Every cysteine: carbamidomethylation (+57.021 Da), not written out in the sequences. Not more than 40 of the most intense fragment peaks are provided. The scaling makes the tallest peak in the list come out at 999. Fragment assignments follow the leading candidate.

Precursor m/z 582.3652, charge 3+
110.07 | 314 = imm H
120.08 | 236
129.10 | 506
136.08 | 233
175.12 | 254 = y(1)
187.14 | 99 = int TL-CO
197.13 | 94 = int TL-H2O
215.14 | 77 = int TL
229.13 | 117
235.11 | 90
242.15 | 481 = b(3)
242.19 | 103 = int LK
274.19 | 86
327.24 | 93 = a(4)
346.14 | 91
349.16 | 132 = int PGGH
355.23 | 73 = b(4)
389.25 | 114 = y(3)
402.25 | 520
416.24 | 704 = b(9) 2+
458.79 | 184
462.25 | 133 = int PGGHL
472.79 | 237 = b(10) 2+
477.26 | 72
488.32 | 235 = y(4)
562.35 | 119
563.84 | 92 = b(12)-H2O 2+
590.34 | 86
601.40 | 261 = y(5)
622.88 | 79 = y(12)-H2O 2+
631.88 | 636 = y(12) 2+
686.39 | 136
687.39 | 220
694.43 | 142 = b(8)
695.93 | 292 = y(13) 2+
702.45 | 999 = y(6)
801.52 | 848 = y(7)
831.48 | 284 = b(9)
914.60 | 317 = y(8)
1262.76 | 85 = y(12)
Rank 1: AGLLKPGGHLVTLVTLR
Assignment confidence: 99%
Molecular formula: C80H141N23O20
Theoretical neutral mass: 1744.0723 Da
Bonds covered: 11 of 16
Protein match: Indolethylamine N-methyltransferase (Inmt, P40936)
Position in protein: 185-201
Termini: one end was not made by the enzyme

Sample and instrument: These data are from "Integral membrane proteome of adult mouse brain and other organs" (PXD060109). Species of origin: Mus musculus. The sample: genotype: wild type; material: lung; extract: integral membrane fraction (carbonate-extracted); time: adult. For digestion, trypsin was used.